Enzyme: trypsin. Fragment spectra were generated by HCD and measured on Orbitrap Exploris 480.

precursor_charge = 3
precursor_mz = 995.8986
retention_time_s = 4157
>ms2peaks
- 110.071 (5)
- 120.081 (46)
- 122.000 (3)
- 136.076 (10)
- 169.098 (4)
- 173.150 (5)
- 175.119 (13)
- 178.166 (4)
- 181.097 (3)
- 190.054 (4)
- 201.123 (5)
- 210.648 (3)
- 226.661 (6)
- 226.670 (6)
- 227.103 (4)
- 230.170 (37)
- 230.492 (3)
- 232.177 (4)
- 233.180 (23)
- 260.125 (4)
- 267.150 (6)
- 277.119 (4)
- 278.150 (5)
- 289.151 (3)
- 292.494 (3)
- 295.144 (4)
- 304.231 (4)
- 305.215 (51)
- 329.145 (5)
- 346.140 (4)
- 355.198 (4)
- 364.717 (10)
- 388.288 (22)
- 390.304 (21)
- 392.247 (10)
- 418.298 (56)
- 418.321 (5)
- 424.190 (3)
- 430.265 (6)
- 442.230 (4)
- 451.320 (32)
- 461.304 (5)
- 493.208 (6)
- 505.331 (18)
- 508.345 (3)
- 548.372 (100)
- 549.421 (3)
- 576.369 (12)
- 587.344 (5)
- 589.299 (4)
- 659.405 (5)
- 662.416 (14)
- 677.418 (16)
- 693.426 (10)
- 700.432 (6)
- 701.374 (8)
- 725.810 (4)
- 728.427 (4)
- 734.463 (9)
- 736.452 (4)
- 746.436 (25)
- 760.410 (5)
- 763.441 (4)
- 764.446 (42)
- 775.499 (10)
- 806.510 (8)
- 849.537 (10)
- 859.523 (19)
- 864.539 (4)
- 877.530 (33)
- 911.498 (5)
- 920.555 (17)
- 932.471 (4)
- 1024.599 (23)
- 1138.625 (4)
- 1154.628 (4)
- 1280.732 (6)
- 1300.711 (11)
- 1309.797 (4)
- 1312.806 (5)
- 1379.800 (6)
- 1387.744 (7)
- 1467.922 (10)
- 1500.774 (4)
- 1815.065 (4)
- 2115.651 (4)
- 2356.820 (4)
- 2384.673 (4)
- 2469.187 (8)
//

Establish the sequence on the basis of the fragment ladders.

Precursor: m/z 995.8986; charge: 3+; neutral mass: 2984.674 Da.

y fragments, read from the C-terminus, starting with one water and one proton (19.018):
y1 451.320: +432.302 = K(+304.21)
y2 548.372: +97.052 = P
y3 662.416: +114.044 = N
y4 775.499: +113.083 = L/I
y? 1467.922: +692.423 = residues left unassigned
The gap from the last y ion to the whole peptide (MH+) is 1517.76, which corresponds to residues left unassigned

b series, read from the N-terminus, beginning at a proton (1.007):
b1 418.298: +417.291 = L/I with the terminal +304.21
b2 505.331: +87.033 = S
b3 576.369: +71.038 = A
b4 677.418: +101.049 = T
b5 764.446: +87.028 = S
b6 877.530: +113.084 = L/I
b7 1024.599: +147.069 = F
b9 1300.711: +276.112 = possibly E + F
b10 1387.744: +87.033 = S

Joining the ladders at b 1387.744 and y 1467.922: 131.02 = M

Putting the steps together: (+304.21)-LSATSLF<276.112>SM<692.423>LNPK(+304.21). This is not a full sequence. L is written for L/I.

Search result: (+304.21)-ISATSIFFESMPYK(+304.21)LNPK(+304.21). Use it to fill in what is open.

FE accounts for the 276.112 gap (calc. 276.111).
PYK(+304.21) accounts for the 692.423 gap (calc. 692.418).
Its calculated mass is 2984.687 Da, and the precursor gives 2984.674.

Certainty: 0.99
Marked peaks: {"120.081": "imm F", "136.076": "imm Y", "201.123": "internal SI", "260.125": "internal SAT", "267.150": "internal FF-28", "277.119": "internal FE", "295.144": "internal FF", "305.215": "whole tag", "390.304": "a1", "418.298": "b1", "424.190": "internal FFE", "451.320": "y1", "505.331": "b2", "548.372": "y2", "576.369": "b3", "659.405": "b4-18", "662.416": "y3", "677.418": "b4", "693.426": "internal PYK(+304.21)", "734.463": "y7^2+", "736.452": "a5", "746.436": "b5-18", "764.446": "b5", "775.499": "y4", "806.510": "internal PYK(+304.21)L", "849.537": "a6", "859.523": "b6-18", "877.530": "b6", "920.555": "internal PYK(+304.21)LN", "1024.599": "b7", "1300.711": "b9", "1387.744": "b10", "1467.922": "y7", "1500.774": "b11-18"}